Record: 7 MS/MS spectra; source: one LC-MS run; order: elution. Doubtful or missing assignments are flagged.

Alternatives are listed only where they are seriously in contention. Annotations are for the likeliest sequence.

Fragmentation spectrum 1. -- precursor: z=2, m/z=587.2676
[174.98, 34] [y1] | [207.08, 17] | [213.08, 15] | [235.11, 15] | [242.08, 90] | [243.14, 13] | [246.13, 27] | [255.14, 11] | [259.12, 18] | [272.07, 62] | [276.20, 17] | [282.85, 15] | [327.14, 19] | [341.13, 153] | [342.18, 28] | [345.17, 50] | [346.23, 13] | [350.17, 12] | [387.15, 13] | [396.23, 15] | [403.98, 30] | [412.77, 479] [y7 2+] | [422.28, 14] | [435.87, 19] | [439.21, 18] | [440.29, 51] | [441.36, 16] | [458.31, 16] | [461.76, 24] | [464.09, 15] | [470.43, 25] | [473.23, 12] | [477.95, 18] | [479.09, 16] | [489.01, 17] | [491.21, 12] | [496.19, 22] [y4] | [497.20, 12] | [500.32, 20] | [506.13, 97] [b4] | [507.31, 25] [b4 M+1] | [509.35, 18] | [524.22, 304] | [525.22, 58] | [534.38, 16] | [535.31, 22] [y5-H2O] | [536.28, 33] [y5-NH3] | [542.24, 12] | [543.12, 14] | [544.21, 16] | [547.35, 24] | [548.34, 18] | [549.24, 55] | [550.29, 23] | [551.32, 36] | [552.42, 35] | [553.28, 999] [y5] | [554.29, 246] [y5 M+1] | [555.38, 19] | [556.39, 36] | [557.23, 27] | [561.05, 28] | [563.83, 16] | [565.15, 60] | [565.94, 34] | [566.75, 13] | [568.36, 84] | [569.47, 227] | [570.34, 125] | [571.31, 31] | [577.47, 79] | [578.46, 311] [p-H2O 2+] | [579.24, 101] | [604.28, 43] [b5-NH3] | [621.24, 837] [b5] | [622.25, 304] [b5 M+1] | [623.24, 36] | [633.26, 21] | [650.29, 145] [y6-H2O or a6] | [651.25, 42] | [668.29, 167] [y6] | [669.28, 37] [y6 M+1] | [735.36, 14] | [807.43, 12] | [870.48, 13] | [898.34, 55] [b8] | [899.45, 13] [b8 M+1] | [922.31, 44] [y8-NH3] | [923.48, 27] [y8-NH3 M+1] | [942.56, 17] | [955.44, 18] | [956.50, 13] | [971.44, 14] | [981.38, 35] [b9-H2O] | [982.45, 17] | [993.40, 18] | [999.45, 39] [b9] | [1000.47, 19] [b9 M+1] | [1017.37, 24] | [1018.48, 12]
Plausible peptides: {"YADRN[+0.9840]GGYTR": 0.99}
Modifications: deamidation on N5

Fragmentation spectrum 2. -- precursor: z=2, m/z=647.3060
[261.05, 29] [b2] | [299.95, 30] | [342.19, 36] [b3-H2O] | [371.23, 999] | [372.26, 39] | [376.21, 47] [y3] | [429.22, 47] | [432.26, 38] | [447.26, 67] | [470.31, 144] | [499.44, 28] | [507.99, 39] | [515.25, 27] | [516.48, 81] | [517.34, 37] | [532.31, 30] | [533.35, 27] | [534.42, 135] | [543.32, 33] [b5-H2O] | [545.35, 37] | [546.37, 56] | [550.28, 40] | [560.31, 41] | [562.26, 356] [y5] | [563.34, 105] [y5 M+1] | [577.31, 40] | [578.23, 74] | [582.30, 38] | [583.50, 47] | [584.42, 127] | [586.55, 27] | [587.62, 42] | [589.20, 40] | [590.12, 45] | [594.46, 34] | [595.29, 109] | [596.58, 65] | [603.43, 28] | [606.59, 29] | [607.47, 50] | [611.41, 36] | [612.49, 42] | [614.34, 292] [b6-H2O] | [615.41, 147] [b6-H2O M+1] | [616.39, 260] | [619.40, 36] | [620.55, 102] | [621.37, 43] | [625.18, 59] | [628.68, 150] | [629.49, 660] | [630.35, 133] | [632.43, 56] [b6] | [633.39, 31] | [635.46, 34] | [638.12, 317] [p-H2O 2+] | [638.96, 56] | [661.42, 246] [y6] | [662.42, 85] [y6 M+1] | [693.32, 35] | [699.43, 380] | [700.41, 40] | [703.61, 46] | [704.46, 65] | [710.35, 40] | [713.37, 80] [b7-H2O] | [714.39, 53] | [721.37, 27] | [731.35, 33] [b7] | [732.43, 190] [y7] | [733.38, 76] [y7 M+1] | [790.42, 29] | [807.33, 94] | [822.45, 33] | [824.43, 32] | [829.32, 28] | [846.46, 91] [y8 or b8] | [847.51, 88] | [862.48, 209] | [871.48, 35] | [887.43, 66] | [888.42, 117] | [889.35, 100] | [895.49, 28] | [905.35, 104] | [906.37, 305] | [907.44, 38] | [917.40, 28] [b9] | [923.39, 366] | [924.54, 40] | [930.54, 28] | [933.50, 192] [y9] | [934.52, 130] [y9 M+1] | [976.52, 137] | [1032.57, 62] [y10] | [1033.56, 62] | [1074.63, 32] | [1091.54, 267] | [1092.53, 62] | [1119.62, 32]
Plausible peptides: {"EMVSNAVDATQK isolated at M+1": 0.75, "EMVSNAVDATQ[+0.9840]K": 0.10}

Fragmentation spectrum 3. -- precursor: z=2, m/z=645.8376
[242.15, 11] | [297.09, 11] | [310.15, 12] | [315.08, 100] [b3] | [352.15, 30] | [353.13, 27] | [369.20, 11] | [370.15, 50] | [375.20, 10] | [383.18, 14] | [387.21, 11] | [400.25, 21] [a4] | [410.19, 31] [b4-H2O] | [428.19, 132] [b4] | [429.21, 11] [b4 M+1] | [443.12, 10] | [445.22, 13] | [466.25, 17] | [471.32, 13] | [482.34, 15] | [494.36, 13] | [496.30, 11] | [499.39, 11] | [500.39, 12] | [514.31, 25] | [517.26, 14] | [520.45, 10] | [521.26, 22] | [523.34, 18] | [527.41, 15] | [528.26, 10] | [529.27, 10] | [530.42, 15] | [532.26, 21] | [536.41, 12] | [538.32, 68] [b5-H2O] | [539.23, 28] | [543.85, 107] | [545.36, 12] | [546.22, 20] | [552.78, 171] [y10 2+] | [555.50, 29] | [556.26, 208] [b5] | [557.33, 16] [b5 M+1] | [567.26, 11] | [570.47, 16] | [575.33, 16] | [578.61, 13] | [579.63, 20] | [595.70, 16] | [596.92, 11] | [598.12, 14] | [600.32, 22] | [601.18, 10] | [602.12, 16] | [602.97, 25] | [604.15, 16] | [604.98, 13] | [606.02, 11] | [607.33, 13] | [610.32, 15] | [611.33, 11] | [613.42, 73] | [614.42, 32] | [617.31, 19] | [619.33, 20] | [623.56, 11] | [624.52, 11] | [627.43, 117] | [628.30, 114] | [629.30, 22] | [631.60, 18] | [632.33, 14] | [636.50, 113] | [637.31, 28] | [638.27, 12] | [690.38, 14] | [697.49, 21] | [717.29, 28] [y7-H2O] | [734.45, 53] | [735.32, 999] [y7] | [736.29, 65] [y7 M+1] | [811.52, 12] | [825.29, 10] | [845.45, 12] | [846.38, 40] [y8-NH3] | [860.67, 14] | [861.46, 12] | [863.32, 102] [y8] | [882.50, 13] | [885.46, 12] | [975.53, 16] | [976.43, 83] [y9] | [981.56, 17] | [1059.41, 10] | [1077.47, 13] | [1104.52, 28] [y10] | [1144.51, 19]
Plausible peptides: {"SVQLQPN[+0.9840]GGVYK": 0.95}
Modifications: deamidation on N7

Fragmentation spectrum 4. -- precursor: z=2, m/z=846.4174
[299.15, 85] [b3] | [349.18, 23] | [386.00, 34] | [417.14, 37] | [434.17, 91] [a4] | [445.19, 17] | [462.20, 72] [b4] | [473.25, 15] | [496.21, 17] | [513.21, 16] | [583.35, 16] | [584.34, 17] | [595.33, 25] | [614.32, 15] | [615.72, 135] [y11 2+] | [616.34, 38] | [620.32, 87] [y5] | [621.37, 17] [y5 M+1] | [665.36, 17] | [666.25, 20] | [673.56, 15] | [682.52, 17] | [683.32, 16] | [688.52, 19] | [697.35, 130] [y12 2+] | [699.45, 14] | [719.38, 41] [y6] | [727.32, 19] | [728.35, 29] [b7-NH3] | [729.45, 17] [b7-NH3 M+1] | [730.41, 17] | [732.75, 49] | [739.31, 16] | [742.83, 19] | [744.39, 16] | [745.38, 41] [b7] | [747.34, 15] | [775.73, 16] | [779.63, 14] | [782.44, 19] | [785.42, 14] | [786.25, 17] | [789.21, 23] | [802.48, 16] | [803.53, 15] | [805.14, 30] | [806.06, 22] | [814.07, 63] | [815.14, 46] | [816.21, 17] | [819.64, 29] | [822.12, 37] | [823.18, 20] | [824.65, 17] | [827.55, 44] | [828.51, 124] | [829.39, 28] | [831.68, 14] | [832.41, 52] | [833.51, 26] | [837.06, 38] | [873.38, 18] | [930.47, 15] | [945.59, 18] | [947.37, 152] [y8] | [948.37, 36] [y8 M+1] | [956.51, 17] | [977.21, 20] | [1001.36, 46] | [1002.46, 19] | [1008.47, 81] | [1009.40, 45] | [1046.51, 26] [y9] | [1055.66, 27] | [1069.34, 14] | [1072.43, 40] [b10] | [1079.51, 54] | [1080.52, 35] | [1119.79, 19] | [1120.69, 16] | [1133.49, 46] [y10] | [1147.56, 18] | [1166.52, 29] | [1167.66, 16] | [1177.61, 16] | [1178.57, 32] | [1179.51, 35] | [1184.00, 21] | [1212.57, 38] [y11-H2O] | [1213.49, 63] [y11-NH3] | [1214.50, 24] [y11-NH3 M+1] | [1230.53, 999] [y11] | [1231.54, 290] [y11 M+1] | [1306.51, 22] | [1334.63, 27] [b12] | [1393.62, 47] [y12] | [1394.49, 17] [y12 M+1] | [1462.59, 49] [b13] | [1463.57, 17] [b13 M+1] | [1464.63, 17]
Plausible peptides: {"INAYPSVDLVM[+15.9949]DKPN": 0.99}
Modifications: oxidation on M11

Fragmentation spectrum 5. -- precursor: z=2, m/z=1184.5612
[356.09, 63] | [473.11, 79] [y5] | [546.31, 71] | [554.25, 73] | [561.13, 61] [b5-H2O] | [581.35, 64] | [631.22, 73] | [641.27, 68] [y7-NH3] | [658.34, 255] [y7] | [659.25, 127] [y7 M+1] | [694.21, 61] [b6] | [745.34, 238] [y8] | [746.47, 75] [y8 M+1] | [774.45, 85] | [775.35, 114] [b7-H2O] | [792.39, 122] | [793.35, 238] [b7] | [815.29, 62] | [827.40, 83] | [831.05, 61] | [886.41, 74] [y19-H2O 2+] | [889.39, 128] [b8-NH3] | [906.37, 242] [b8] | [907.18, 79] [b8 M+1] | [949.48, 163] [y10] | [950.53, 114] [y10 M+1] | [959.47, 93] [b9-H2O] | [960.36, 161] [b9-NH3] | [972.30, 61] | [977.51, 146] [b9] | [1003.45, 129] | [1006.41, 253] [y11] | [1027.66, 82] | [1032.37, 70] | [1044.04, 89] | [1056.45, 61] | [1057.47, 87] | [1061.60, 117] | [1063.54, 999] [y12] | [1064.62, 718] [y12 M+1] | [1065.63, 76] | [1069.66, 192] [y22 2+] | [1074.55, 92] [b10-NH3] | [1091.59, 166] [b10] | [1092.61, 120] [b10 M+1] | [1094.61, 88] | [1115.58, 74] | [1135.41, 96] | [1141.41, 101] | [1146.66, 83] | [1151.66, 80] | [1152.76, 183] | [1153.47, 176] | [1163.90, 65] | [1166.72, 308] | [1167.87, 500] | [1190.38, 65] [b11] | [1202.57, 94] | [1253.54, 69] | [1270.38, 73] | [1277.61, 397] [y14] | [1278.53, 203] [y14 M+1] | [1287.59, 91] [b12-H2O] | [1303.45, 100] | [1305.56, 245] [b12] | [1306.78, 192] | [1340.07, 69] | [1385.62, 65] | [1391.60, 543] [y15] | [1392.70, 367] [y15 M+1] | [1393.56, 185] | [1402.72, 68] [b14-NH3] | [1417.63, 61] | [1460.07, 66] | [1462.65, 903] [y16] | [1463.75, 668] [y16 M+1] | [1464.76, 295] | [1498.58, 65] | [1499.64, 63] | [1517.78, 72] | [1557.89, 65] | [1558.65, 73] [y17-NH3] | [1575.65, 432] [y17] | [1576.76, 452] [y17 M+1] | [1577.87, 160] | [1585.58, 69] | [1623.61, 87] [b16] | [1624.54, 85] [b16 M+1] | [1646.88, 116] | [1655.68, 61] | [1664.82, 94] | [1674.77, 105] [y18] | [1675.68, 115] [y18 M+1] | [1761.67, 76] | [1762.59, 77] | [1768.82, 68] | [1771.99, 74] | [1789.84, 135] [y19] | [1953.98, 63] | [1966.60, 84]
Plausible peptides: {"TEGQYDVLANVN[+0.9840]GGGFSGQAGAVR": 0.99}
Modifications: deamidation on N12

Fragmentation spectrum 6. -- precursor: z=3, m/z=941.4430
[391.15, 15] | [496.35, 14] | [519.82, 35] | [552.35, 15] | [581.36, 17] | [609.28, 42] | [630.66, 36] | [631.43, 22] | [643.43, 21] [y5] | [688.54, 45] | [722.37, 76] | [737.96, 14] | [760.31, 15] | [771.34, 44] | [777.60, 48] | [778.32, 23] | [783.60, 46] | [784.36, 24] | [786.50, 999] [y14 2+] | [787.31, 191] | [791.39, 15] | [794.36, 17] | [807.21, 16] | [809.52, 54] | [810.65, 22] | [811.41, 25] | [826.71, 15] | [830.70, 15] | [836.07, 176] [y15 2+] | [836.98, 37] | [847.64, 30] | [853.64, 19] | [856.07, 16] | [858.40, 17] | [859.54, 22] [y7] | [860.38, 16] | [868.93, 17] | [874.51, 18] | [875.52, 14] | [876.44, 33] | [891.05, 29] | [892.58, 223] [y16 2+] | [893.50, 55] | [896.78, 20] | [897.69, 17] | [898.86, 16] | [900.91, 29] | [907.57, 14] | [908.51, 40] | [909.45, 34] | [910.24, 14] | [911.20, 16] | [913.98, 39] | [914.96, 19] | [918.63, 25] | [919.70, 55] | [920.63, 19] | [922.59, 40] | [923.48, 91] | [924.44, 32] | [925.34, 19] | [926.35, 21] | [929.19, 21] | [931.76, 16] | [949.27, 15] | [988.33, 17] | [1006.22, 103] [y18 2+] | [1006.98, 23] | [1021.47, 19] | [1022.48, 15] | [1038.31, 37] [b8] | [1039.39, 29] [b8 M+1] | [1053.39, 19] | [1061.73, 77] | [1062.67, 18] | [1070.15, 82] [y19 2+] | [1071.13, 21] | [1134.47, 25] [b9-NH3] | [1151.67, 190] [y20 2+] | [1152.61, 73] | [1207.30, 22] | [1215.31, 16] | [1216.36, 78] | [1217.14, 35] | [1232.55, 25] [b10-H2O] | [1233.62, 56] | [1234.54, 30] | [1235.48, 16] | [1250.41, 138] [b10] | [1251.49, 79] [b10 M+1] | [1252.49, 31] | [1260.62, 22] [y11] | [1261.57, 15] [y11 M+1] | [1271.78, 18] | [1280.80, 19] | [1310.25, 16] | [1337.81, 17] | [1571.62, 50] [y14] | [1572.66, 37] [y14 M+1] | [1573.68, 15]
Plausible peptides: {"M[+15.9949]DQEYQNILVPVDGSQESEFALHR isolated at M+1": 0.95}
Modifications: oxidation on M1

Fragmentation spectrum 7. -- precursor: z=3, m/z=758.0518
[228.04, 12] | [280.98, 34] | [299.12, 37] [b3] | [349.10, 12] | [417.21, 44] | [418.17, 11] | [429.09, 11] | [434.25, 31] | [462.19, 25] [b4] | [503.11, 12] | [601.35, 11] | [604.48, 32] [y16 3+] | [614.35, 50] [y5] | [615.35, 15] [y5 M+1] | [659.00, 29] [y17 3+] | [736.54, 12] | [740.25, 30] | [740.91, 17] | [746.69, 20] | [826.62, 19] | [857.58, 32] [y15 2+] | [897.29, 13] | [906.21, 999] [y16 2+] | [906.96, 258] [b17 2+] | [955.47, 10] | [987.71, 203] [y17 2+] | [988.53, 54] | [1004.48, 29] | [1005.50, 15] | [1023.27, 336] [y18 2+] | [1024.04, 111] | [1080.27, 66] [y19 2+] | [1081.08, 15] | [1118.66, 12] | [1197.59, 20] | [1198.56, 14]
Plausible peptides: {"INAYPSVDLVMDKPN[+0.9840]GPVWR": 0.40}

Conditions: Peptides were produced with trypsin as the protease. The fragmentation method was CID, and the measurements were made on LTQ Orbitrap Velos. Fragment tolerance: 0.5 m/z.